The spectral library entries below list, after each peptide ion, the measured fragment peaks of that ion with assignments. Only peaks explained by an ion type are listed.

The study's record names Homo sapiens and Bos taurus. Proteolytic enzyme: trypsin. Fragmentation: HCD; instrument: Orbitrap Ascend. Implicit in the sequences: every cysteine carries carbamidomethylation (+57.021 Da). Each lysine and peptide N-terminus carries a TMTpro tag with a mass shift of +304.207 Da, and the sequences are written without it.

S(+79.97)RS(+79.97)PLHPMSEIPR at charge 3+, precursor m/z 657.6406
<peaks>
175.118 | 10% y1
255.143 | 9% y2-NH3
265.670 | 5% b2-H3PO4^2+
272.170 | 12% y2
305.212 | 8% cleaved tag
349.169 | 9% b3-H3PO4^2+
385.252 | 11% y3
415.211 | 6% y7^2+
445.171 | 4% int(PMSE)
454.236 | 4% b5-H3PO4^2+
522.764 | 15% b6-H3PO4^2+
531.771 | 4% y9-NH3^2+
558.256 | 5% int(PMSEI)
571.752 | 4% b6^2+
588.808 | 4% y10^2+
601.325 | 6% y5
624.980 | 100% precursor-H3PO4^3+
732.362 | 8% y6
829.415 | 63% y7
966.472 | 12% y8
1176.608 | 14% y10
</peaks>
Confidence in the match: 0.99

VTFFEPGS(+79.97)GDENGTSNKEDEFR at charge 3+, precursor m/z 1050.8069
<peaks>
120.079 | 20% immonium F
158.090 | 9% y1-NH3
175.117 | 32% y1
305.212 | 30% cleaved tag
322.184 | 35% y2
376.283 | 17% a1
404.279 | 80% b1
451.226 | 61% y3
505.324 | 22% b2
566.250 | 13% y4
652.392 | 28% b3
743.870 | 85% y10^2+
799.460 | 29% b4
900.508 | 8% a5
928.499 | 100% b5
1151.587 | 10% b8-H3PO4
1486.736 | 17% y10
1487.742 | 19% y10 iso1
</peaks>
Confidence in the match: 0.95